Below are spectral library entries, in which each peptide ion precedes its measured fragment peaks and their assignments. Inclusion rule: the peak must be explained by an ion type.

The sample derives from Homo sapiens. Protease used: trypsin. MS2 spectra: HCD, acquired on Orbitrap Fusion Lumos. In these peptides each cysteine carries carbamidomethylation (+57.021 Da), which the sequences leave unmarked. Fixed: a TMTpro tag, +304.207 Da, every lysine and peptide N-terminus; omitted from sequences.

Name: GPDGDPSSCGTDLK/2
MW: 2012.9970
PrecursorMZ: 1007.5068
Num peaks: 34
305.214 123 intact tag
334.241 21 a1
362.236 158 b1
451.320 264 y1
564.404 303 y2
574.315 401 b3
631.336 39 b4
634.830 31 y9++
679.430 89 y3
728.353 16 b5-H2O
746.363 888 b5
780.478 32 y4
837.500 99 y5
930.447 46 b7
989.491 37 a8
997.530 94 y6
998.502 113 parent-H2O++
999.478 25 b8-H2O
1017.482 28 b8
1066.548 19 y7-H2O
1084.561 116 y7
1171.592 30 y8
1177.505 28 b9
1234.531 34 b10
1250.636 70 y9-H2O
1268.646 999 y9
1335.580 46 b11
1365.662 16 y10-H2O
1383.673 42 y10
1422.686 28 y11-H2O
1440.693 252 y11
1450.606 225 b12
1563.689 89 b13
1652.772 108 y13
Estimated confidence: 0.99

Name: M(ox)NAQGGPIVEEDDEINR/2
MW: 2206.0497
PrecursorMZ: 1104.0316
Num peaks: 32
175.119 44 y1
272.135 25 y2-NH3
305.213 26 intact tag
402.246 27 y3
452.250 28 b1
502.295 25 b2-CH4SO
531.288 91 y4
566.292 12 b2
573.332 23 b3-CH4SO
637.329 27 b3
646.314 108 y5
701.390 59 b4-CH4SO
758.411 17 b5-CH4SO
761.340 27 y6
765.389 20 b4
815.434 33 b6-CH4SO
822.403 14 b5
879.433 27 b6
890.381 37 y7
1019.425 32 y8
1072.033 118 parent-CH4SO++
1072.533 999 b8-NH3
1095.515 36 parent-NH3++
1124.634 15 b9-CH4SO
1125.641 17 b9-CH4SO isotope
1188.635 15 b9
1328.629 45 y11
1385.647 35 y12
1442.672 55 y13
1553.706 15 y14-NH3
1570.736 18 y14
1571.731 26 y14 isotope
Estimated confidence: 0.99

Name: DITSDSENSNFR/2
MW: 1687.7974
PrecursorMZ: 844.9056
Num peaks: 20
175.119 170 y1
305.160 64 y2-NH3
305.215 73 intact tag
322.187 71 y2
419.204 61 y3-NH3
420.242 486 b1
533.326 175 b2
620.279 60 y5-NH3
634.373 115 b3
637.305 219 y5
835.899 147 parent-H2O++
836.431 367 b5
853.379 999 y7
923.464 66 b6
968.405 69 y8
1052.507 143 b7
1055.438 111 y9
1156.485 275 y10
1166.550 70 b8
1269.568 691 y11
Estimated confidence: 0.99

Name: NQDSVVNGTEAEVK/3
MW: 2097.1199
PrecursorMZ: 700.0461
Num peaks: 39
141.066 27 internal GT-H2O
159.076 23 internal GT
172.071 43 internal NG
173.092 31 internal EA-CO
201.087 56 internal EA
214.118 56 internal VN
231.097 38 internal TE
271.140 28 internal VNG
284.124 32 internal DSV-H2O
302.134 20 internal DSV
305.214 74 intact tag
402.161 21 internal NGTE
419.257 88 b1
451.320 999 y1
547.316 57 b2
550.388 598 y2
661.420 59 y3-H2O
662.343 192 b3
679.431 341 y3
721.379 20 a4
731.364 248 b4-H2O
732.457 25 y4-H2O
749.375 439 b4
750.468 360 y4
820.448 160 a5
830.432 127 b5-H2O
848.443 779 b5
861.500 48 y5-H2O
879.511 124 y5
919.516 32 a6
929.499 21 b6-H2O
947.511 504 b6
980.564 28 y6
1019.570 20 y7-H2O
1037.579 57 y7
1061.554 138 b7
1118.576 47 b8
1151.623 53 y8
1219.624 27 b9
Estimated confidence: 0.99